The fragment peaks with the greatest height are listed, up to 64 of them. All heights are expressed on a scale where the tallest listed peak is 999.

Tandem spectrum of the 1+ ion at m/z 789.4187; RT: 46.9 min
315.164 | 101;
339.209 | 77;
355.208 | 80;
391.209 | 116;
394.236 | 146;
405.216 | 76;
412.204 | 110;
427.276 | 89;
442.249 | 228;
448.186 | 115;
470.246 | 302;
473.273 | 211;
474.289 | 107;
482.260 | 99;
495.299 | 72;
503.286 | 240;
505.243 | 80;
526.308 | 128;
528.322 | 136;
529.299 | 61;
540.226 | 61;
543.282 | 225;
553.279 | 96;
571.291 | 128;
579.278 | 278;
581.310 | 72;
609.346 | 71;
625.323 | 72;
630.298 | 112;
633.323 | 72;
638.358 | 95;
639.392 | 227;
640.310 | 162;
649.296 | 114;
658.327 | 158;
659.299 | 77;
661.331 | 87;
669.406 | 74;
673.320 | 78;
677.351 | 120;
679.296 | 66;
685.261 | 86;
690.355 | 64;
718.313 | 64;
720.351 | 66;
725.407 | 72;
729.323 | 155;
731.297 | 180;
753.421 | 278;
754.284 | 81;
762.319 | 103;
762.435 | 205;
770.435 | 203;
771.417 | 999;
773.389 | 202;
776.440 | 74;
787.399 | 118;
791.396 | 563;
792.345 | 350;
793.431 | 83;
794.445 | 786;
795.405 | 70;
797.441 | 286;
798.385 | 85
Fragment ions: parent-H2O = 771.42; b(5) = 470.25; y(6) = 579.28; a(5) = 442.25; b(7)-H2O = 640.31; b(7) = 658.33; b(6) = 571.29; b(6)-H2O = 553.28; b(4) = 339.21
Peptide: PLAGMTSL [confident, 99%]
Theoretical neutral mass: 788.4102 Da
Mass error: +1.5 ppm
Intensity explained: 24%
Bond coverage: 5 of 7
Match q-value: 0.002
Source protein: CCR4-NOT transcription complex subunit 1 (CNOT1, A5YKK6)
Residues: 713-720
Taxon: Homo sapiens
Neutral mass: 788.411 Da
Stretches of unproven order: P1-L2, A3-G4

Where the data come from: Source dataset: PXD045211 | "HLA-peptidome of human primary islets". organism=Homo sapiens. Experimental condition: material: pancreatic islets; clinical group: non-diabetic donor; treatment: none (untreated); extract: HLA class I-bound peptides (W6/32 immunoprecipitation). Measurement was carried out with no protease digestion. Measured on timsTOF SCP.